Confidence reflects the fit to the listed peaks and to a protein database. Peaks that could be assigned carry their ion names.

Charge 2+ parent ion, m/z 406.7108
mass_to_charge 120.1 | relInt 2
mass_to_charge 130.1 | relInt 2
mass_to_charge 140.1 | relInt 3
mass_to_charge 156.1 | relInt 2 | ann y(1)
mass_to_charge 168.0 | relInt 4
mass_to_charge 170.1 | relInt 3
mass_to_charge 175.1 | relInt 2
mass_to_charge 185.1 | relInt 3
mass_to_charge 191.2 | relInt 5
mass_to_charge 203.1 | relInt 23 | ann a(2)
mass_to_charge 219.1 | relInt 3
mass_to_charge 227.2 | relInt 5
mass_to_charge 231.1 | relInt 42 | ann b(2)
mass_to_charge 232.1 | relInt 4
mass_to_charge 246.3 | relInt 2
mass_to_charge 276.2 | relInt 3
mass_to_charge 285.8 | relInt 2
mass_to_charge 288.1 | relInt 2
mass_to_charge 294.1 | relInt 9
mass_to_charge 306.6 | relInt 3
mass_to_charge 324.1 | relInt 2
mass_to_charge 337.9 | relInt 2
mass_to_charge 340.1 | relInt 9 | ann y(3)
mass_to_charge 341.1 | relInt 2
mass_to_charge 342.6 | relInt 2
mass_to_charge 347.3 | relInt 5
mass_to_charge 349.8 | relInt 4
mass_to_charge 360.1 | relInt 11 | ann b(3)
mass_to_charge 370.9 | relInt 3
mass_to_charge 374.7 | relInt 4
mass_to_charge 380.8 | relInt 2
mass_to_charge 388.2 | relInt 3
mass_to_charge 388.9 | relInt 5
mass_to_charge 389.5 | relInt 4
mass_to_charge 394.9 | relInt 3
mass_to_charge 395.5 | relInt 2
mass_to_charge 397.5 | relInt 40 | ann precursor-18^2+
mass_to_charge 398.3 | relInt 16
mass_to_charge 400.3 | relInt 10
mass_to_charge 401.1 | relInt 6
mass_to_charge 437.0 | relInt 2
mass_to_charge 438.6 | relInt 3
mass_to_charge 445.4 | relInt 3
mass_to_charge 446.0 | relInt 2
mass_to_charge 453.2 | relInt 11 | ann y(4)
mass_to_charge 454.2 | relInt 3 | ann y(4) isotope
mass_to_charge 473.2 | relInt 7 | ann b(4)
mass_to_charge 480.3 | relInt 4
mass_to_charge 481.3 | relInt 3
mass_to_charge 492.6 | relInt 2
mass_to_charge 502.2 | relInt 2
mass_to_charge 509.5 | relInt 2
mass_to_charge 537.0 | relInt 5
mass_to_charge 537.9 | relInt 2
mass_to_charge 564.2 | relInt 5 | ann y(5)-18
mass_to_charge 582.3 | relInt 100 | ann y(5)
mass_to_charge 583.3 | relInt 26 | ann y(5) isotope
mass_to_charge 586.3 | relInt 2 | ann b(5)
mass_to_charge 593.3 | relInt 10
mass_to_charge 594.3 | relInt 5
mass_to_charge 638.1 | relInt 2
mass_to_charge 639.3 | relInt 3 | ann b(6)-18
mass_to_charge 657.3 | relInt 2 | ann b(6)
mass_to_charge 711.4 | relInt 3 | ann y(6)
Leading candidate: TEEIIAH
Reliability: 0.99
Theoretical neutral mass: 811.4076 Da; Intensity explained: 62%; Bond coverage: 6 of 6; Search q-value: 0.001; Neutral mass: 811.407 Da; Peptide ends: one end was not made by the enzyme; Order not shown by the fragments: none

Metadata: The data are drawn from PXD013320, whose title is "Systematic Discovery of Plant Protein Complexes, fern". Derived from Ceratopteris richardii. Frozen fronds powdered, extracted in Tris/NaCl/NP40 buffer, fractionated by SEC (BioSep SEC-s4000), SP3 bead digestion with trypsin, C18 desalting, Orbitrap Fusion data-dependent CID, 75 min gradient. Conditions of this sample: run type: fraction series; material: frond extract; extract: native extract, size exclusion chromatography. Protein cleavage by trypsin. Spectra were acquired on Orbitrap Fusion. Fragment m/z values are accurate only to about 0.5.